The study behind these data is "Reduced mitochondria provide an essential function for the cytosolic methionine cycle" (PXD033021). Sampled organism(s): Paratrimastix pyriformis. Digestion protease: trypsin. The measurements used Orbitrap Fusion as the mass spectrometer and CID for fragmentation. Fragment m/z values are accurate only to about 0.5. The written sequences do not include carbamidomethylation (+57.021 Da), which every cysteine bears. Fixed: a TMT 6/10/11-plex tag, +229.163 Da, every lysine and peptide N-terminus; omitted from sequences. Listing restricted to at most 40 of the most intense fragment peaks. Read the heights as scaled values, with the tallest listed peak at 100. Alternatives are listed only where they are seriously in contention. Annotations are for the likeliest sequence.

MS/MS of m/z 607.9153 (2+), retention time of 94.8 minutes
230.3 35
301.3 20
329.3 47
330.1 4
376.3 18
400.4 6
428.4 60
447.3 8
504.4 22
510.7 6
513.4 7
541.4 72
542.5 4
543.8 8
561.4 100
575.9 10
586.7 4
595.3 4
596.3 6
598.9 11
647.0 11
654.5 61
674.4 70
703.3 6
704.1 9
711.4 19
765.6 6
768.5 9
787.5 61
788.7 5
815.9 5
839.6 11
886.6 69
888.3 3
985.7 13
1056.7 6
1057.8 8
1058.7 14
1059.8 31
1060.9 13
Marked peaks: 301.3 a1, 329.3 b1, 376.3 y1, 400.4 a2, 428.4 b2, 447.3 y2, 504.4 y3, 513.4 a3, 541.4 b3, 542.5 b3 isotope, 561.4 y4, 598.9 precursor-H2O²⁺, 654.5 b4, 674.4 y5, 711.4 b5, 768.5 b6, 787.5 y6, 839.6 b7, 886.6 y7
Match: VVILGGAK [almost certain]
Molecular formula: C51[13C]8H105N11[15N]2O13
Theoretical neutral mass: 1213.8164 Da
Error: -0.3 ppm
Bond coverage: 7 of 7
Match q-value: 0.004
Taxon: Paratrimastix pyriformis
Neutral mass: 1213.816 Da
Termini: one end was not made by the enzyme
Order not shown by the fragments: none